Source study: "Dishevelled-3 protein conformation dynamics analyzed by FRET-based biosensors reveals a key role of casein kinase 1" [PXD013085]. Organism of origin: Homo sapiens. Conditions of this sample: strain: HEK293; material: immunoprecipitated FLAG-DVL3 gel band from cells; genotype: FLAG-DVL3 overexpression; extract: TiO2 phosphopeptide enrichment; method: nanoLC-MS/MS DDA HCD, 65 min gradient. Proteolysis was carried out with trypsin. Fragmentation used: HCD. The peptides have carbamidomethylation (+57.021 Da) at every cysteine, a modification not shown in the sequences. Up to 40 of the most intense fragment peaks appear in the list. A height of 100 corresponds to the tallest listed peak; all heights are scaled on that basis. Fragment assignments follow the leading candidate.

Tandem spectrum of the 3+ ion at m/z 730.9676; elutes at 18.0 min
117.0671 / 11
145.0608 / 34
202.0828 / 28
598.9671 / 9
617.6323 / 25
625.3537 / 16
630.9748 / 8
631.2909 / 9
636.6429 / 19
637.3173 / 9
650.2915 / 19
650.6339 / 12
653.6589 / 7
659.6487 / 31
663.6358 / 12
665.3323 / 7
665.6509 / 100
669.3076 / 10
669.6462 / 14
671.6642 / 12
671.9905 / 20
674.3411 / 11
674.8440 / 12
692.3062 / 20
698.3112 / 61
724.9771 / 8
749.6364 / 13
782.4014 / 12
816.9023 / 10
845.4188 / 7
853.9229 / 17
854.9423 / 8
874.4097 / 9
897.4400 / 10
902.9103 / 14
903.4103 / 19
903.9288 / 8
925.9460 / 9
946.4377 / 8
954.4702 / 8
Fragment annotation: 674.34 [y(11) 2+]; 145.06 [b(2)]; 202.08 [b(3)]; 625.35 [y(11)-H3PO4 2+]; 665.33 [y(11)-H2O 2+]; 874.41 [y(15)-H3PO4 2+]; 902.91 [y(16)-H3PO4 2+]; 946.44 [y(17)-H3PO4 2+]; 117.07 [a(2)]; 698.31 [prec-H3PO4 3+]; 724.98 [prec-H2O 3+]; 674.84 [y(11) 2+ isotope]; 903.41 [y(16)-H3PO4 2+ isotope]
Candidate sequences: {"SGGSGS(+79.97)ESDHTTRSS(+79.97)LRGPR": 0.15, "SGGSGS(+79.97)ESDHTTRS(+79.97)SLRGPR": 0.15, "SGGSGS(+79.97)ESDHT(+79.97)TRSSLRGPR": 0.10, "SGGSGS(+79.97)ESDHTT(+79.97)RSSLRGPR": 0.10}